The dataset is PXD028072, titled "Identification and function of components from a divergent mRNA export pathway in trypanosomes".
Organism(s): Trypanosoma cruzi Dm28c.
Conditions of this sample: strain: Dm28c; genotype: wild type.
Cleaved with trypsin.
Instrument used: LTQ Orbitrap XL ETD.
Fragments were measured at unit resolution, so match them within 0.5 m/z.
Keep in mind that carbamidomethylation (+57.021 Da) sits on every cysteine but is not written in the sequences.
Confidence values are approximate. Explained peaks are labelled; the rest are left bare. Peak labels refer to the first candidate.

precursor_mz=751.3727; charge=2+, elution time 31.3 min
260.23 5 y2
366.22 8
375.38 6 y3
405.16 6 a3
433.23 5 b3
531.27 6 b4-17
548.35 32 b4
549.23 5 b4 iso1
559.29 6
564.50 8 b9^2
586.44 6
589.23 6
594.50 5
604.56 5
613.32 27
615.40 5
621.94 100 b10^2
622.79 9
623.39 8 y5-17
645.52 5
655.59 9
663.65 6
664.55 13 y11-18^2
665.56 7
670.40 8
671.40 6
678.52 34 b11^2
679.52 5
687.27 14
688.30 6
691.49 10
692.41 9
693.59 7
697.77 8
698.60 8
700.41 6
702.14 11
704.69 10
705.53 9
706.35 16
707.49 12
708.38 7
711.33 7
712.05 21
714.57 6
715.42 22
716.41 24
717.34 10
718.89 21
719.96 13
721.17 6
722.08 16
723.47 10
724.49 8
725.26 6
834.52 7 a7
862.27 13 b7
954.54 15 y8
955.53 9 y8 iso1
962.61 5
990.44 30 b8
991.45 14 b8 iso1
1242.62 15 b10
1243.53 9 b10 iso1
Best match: RFEDSNIQHDIK
Probability: 0.99
Modified residues: none
Precursor mass error: -0.8 ppm
Intensity explained: 44%
Bond coverage: 7 of 11
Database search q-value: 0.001
Precursor neutral mass: 1500.731 Da